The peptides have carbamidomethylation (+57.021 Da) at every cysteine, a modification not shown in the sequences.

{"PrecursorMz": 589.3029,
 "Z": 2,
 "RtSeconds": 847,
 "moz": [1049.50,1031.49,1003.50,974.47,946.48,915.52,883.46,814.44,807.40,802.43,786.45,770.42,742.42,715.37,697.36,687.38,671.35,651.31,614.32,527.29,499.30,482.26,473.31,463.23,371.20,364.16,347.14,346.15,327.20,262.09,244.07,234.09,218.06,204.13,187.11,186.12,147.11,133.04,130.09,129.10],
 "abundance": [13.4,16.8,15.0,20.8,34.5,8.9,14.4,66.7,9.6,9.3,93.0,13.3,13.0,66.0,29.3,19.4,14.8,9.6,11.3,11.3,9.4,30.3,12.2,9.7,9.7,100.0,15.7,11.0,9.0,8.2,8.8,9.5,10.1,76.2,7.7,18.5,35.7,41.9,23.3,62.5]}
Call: VDRGVSTVCGK (confidence 99%)
Modified residues: only the fixed ones
Theoretical neutral mass: 1176.5921 Da
Precursor mass error: -0.7 ppm
Bonds covered: 8 of 10
Residues whose order the peaks leave open: V1-D2, G4-V5
Interpreted peaks: y1-H2O (129.10), y1-NH3 (130.09), immonium C(cam) (133.04), y1 (147.11), y2-H2O (186.12), a2 (187.11), y2 (204.13), internal CG (218.06), y3-H2O (346.15), y3-NH3 (347.14), y3 (364.16), b3 (371.20), y4 (463.23), y9++ (482.26), a5 (499.30), b5 (527.29), b6 (614.32), y6 (651.31), a7 (687.38), b7-H2O (697.36), b7 (715.37), a8 (786.45), y8 (807.40), b8 (814.44), y9-NH3 (946.48), b9 (974.47), a10 (1003.50), b10 (1031.49)

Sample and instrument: Experimental condition: run type: standard. The experiment used HCD for fragmentation. Material: synthetic peptides.